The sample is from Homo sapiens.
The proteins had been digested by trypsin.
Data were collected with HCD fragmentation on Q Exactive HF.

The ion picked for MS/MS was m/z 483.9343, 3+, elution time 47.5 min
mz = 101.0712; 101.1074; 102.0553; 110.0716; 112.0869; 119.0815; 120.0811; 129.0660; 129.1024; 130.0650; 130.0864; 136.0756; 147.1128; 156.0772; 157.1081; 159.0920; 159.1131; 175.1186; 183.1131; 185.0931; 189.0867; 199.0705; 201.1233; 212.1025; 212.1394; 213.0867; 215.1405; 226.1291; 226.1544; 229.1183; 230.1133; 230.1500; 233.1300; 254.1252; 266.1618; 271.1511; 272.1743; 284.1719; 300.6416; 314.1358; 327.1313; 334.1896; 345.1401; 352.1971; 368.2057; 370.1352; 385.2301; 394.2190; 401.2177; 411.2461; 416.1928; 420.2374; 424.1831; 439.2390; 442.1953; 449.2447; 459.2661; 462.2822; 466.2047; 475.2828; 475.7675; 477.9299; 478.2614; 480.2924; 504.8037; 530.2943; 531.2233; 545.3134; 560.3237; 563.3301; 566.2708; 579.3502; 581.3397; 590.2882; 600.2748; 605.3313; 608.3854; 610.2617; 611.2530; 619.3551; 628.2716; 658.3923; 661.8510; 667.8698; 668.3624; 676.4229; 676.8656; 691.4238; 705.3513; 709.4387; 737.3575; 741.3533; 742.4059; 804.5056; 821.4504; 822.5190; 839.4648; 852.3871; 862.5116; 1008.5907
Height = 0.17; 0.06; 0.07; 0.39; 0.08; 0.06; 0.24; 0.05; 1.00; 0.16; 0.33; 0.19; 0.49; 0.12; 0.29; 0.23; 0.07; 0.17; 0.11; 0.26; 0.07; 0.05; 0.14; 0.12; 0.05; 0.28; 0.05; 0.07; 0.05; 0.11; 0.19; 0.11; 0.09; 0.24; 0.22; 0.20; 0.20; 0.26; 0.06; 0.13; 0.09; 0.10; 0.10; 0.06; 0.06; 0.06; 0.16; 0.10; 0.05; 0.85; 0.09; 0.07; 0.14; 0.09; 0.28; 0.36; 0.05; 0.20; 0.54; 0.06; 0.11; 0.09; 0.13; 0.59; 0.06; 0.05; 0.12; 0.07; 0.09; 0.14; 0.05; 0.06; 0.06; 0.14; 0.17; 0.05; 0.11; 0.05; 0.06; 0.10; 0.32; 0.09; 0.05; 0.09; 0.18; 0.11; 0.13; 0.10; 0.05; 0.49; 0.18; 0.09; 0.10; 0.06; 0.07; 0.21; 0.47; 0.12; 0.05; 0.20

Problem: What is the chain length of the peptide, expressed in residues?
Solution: Length: 12 residues.

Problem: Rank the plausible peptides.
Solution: PDTQWITKPVHK - 99%

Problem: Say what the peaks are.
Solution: 147.1128 = y1; 284.1719 = y2; 480.2924 = y4; 608.3854 = y5; 709.4387 = y6; 822.5190 = y7; 1008.5907 = y8; 504.8037 = y8++; 619.3551 = y10++; 676.8656 = y11++; 213.0867 = b2; 314.1358 = b3; 442.1953 = b4; 628.2716 = b5; 741.3533 = b6; 129.1024 = y1-H2O; 130.0864 = y1-NH3; 266.1618 = y2-H2O; 462.2822 = y4-H2O; 691.4238 = y6-H2O; 804.5056 = y7-H2O; 560.3237 = y9-NH3++; 667.8698 = y11-H2O++; 668.3624 = y11-NH3++; 424.1831 = b4-H2O; 610.2617 = b5-H2O; 611.2530 = b5-NH3; 185.0931 = a2; 600.2748 = a5; 477.9299 = precursor-H2O+++; 478.2614 = precursor-NH3+++; 327.1313 = int(DTQ-H2O); 334.1896 = int(PVH); 345.1401 = int(DTQ); 401.2177 = int(WIT); 416.1928 = int(TQW); 531.2233 = int(DTQW); 101.0712 = imm(Q); 101.1074 = imm(K); 110.0716 = imm(H); 159.0920 = imm(W)

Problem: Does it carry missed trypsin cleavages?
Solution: Count: 0.

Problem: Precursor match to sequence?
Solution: With a calculated m/z of 483.9331, the error comes to +2.4 ppm.

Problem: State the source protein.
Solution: Large ribosomal subunit protein eL15 (RPL15, P61313), residues 146 to 157.